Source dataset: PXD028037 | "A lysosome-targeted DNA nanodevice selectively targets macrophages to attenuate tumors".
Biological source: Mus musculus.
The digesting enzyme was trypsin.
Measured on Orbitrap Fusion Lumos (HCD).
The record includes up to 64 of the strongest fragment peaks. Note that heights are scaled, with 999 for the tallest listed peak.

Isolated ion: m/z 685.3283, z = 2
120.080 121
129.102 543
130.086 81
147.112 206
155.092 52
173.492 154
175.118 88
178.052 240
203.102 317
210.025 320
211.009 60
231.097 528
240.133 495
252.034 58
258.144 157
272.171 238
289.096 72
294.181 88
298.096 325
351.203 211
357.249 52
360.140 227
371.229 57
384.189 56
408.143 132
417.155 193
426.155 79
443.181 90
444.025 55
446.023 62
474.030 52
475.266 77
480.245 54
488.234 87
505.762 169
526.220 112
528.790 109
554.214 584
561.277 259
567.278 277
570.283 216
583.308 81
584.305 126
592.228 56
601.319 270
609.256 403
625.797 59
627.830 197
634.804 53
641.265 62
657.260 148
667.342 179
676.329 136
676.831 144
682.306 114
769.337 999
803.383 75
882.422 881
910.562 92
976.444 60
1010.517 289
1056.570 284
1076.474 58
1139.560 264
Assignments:
147.112	y(1)
294.181	y(2)
351.203	y(3)
480.245	y(4)
567.278	y(5)
682.306	y(6)
769.337	y(7)
882.422	y(8)
1010.517	y(9)
505.762	y(9)++
1139.560	y(10)
570.283	y(10)++
634.804	y(11)++
231.097	b(2)
360.140	b(3)
488.234	b(4)
601.319	b(5)
803.383	b(7)
1076.474	b(10)
129.102	y(1)-H2O
130.086	y(1)-NH3
561.277	y(10)-H2O++
625.797	y(11)-H2O++
583.308	b(5)-H2O
203.102	a(2)
240.133	int. EK-H2O
258.144	int. EK
371.229	int. EKI
120.080	immonium F
Peptide call: TEEKISDSEGFK
Estimated confidence: confident
Modified residues: none | Mass error: +0.8 ppm | Bond coverage: 11 of 11 | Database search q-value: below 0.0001 | Source protein: Splicing factor, proline- and glutamine-rich (Sfpq, Q8VIJ6) | Taxon: Mus musculus | Neutral mass: 1368.642 Da